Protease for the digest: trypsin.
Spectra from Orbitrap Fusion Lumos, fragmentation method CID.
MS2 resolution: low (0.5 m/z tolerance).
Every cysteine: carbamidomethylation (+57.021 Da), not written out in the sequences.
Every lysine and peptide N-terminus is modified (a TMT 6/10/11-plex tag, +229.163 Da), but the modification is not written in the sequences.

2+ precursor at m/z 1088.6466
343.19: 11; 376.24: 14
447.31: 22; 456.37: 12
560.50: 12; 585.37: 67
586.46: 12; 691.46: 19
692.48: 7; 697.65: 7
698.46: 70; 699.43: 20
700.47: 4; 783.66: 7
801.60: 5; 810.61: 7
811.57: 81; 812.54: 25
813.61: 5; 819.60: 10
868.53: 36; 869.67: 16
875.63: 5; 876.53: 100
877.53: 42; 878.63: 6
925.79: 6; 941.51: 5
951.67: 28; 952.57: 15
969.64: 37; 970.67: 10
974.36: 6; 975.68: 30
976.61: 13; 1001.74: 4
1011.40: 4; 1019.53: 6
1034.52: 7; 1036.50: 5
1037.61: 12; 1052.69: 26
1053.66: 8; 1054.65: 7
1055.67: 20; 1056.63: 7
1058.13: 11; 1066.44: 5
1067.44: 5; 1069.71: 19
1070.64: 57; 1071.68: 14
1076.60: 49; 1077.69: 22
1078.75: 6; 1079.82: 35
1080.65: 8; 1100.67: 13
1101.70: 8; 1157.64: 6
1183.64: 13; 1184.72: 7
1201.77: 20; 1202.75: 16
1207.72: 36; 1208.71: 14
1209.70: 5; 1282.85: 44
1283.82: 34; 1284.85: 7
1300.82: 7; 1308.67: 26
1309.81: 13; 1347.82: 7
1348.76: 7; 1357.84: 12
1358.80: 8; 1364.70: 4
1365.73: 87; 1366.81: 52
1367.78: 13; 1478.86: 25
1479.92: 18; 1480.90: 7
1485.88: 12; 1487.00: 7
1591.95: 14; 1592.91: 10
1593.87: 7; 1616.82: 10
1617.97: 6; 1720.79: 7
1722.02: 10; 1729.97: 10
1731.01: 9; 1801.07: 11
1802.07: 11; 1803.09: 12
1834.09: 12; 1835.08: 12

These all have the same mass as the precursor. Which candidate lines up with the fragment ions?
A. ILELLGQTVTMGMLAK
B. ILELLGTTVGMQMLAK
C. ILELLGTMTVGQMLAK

ILELLGTMTVGQMLAK, candidate C. The matched b and y ions number 21 for A, 25 for B and 30 for C.

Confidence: 99%
Fragment ions: b1 = 343.19, y1 = 376.24, y2 = 447.31, b2 = 456.37, y3 = 560.50, b3 = 585.37, b3 M+1 = 586.46, y4 = 691.46, y4 M+1 = 692.48, b4 = 698.46, b4 M+1 = 699.43, a5 = 783.66, y5-H2O = 801.60, b5 = 811.57, b5 M+1 = 812.54, y5 = 819.60, b6 = 868.53, b6 M+1 = 869.67, y6 = 876.53, y6 M+1 = 877.53, b7-H2O = 951.67, b7-H2O M+1 = 952.57, b7 = 969.64, b7 M+1 = 970.67, y7 = 975.68, y7 M+1 = 976.61, y8 = 1076.60, y8 M+1 = 1077.69, p-H2O^2 = 1079.82, b8 = 1100.67, b8 M+1 = 1101.70, b9-H2O = 1183.64, b9 = 1201.77, b9 M+1 = 1202.75, y9 = 1207.72, y9 M+1 = 1208.71, b10-H2O = 1282.85, b10-H2O M+1 = 1283.82, b10 = 1300.82, y10 = 1308.67, y10 M+1 = 1309.81, y11-H2O = 1347.82, b11 = 1357.84, b11 M+1 = 1358.80, y11 = 1365.73, y11 M+1 = 1366.81, y12 = 1478.86, y12 M+1 = 1479.92, b12 = 1485.88, b12 M+1 = 1487.00, y13 = 1591.95, y13 M+1 = 1592.91, b13 = 1616.82, b13 M+1 = 1617.97, b14 = 1729.97, b14 M+1 = 1731.01, b15 = 1801.07, b15 M+1 = 1802.07, y15 = 1834.09, y15 M+1 = 1835.08